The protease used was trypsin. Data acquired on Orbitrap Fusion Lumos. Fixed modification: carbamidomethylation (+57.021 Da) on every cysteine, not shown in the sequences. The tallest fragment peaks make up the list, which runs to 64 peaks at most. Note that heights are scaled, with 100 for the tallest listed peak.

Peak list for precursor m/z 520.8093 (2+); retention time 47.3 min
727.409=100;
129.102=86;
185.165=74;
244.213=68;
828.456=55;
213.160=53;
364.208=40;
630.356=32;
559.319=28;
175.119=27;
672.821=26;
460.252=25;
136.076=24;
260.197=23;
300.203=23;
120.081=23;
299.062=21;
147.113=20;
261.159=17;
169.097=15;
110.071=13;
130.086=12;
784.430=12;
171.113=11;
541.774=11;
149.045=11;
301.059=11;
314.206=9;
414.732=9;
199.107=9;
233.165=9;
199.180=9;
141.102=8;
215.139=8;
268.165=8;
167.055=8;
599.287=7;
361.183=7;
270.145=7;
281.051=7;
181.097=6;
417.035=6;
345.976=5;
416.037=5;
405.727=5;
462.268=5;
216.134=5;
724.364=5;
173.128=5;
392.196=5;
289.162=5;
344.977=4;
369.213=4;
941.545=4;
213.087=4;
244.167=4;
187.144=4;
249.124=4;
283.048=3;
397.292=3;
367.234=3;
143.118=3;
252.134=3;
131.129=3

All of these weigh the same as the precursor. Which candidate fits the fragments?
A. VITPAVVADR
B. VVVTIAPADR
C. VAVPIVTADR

Pick A, VITPAVVADR.

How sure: very high, 99%
Fragment assignments: 175.12 -> y1; 361.18 -> y3; 460.25 -> y4; 559.32 -> y5; 630.36 -> y6; 727.41 -> y7; 364.21 -> y7 2+; 828.46 -> y8; 414.73 -> y8 2+; 941.55 -> y9; 213.16 -> b2; 314.21 -> b3; 405.73 -> y8-H2O 2+; 462.27 -> y9-H2O 2+; 185.17 -> a2; 141.10 -> int PA-CO; 143.12 -> int AV-CO; 169.10 -> int PA; 171.11 -> int AV; 181.10 -> int TP-H2O; 187.14 -> int IT-CO; 199.11 -> int TP; 215.14 -> int IT; 252.13 -> int TPA-H2O; 268.17 -> int PAV; 270.15 -> int TPA; 367.23 -> int PAVV; 369.21 -> int TPAV